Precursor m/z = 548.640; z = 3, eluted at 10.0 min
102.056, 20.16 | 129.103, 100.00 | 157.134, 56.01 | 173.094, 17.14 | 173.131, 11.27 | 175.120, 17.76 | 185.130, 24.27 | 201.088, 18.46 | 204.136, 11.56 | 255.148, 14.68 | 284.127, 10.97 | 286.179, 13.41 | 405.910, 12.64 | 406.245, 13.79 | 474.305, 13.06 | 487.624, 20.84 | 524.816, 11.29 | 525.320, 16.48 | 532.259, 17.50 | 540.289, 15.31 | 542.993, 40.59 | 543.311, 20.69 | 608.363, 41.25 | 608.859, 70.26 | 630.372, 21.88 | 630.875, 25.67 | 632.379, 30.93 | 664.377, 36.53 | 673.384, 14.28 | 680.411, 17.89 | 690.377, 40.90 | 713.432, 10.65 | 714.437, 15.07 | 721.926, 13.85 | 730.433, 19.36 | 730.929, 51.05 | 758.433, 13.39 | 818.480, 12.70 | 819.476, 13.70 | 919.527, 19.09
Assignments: {"175.120": "y_1 +R", "632.379": "y_5", "818.480": "y_7 +SV", "919.527": "y_8 +T", "608.363": "y_11++ +PAK", "201.088": "b_2 +EA", "713.432": "y_6-H2O", "102.056": "a_1", "173.094": "a_2"}
Putative peptide: EAVEPAKTSVSELKR 0.90
PTMs: none
Intensity explained: 19%
Cleavages seen: 6 of 14
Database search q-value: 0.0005
Species: Acididesulfobacillus acetoxydans
Observed mass: 1642.898 Da
Stretches of unproven order: E1-A2, V3-E4, P5-K7, S9-V10, S11-K14

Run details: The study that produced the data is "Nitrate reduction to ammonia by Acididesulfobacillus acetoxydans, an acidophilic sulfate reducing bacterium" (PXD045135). Organism(s): Acididesulfobacillus acetoxydans. Acididesulfobacillus acetoxydans, an acidophilic sulfate reducer, was grown with nitrate or sulfate as electron acceptor to find enzymes of dissimilatory nitrate reduction to ammonium. Comparative proteomics of four biological replicates per condition was performed. Sample details: strain: DSM 29876; material: cells; medium: anoxic basal medium with glycerol and yeast extract; time: mid-exponential phase; treatment: sulfate as electron acceptor (20 mM sulfate). Cleaved with trypsin. Measured on Orbitrap Exploris 480 (HCD).